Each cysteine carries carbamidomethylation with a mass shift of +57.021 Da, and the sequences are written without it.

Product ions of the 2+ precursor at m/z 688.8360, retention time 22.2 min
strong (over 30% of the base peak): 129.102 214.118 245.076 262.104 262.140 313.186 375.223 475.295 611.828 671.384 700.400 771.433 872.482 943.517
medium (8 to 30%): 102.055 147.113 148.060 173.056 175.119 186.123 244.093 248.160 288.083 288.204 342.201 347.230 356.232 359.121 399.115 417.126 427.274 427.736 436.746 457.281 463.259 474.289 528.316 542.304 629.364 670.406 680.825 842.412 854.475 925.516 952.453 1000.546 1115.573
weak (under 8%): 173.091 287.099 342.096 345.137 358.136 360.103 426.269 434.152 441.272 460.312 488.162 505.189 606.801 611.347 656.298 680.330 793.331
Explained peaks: 771.433 (b9), 245.076 (y2-NH3), 872.482 (b10), 262.104 (y2), 943.517 (b11), 700.400 (b8), 186.123 (b2), 427.736 (b10-H2O++), 1115.573 (b13), 463.259 (b11-H2O++), 854.475 (b10-H2O), 528.316 (b6), 244.093 (y2-H2O), 436.746 (b10++), 359.121 (y3-H2O), 925.516 (b11-H2O), 457.281 (b5), 417.126 (y4-NH3), 1000.546 (b12), 356.232 (b4), 148.060 (y1), 629.364 (b7), 102.055 (imm(E)), 173.056 (int(GD)), 505.189 (y5), 488.162 (y5-NH3), 173.091 (int(TA)), 360.103 (y3-NH3), 287.099 (int(GDN)), 434.152 (y4), 611.347 (b7-H2O), 606.801 (b14-NH3++), 680.330 (prec-NH3++), 358.136 (int(AGDN))
Ranked matches:
1) KGAVTATAATAGDNE | near certain, 99%
Molecular formula: C55H93N17O24 | Theoretical neutral mass: 1375.6579 Da | Share of listed intensity explained: 45% | Residues whose order the peaks leave open: K1-G2, A3-V4

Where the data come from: Digestion of the proteins employed trypsin.